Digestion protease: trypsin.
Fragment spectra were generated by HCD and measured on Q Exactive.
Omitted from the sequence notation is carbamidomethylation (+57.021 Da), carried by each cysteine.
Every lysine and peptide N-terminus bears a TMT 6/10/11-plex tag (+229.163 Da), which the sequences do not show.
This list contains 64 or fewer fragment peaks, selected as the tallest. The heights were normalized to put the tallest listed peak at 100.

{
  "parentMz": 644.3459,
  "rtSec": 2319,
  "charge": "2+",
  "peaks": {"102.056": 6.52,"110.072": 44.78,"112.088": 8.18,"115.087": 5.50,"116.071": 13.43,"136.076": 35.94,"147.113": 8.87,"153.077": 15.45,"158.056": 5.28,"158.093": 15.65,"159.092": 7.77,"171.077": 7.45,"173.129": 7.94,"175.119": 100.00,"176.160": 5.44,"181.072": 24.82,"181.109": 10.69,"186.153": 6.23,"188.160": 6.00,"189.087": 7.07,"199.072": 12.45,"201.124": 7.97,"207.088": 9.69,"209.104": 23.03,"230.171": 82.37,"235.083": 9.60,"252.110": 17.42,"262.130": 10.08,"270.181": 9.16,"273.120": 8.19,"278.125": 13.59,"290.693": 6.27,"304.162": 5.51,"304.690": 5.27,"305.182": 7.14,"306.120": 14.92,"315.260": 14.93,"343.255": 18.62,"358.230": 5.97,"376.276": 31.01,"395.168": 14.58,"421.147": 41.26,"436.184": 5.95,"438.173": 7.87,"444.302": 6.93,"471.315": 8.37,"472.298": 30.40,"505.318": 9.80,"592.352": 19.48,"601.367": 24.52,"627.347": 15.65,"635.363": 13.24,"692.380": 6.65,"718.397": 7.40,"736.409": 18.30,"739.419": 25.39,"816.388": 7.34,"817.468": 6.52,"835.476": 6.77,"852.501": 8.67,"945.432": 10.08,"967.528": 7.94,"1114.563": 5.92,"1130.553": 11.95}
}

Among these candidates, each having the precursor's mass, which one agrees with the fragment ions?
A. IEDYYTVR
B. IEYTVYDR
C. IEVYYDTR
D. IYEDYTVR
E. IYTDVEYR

The answer is B. Matches (b and y ions) = 5 for A, 8 for B, 5 for C, 4 for D and 3 for E.

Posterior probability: 0.99
Labelled peaks: 175.119 y1+, 230.171 tag ion, 136.076 immonium Y, 472.298 b2+, 343.255 b1+, 736.409 b4+, 158.093 y1-NH3+, 315.260 a1+, 635.363 b3+, 945.432 y7+, 273.120 y2-NH3+, 112.088 immonium R-NH3, 718.397 b4-H2O+, 816.388 y6+, 444.302 a2+, 835.476 b5+, 102.056 immonium E, 817.468 b5-H2O+, 436.184 y3-NH3+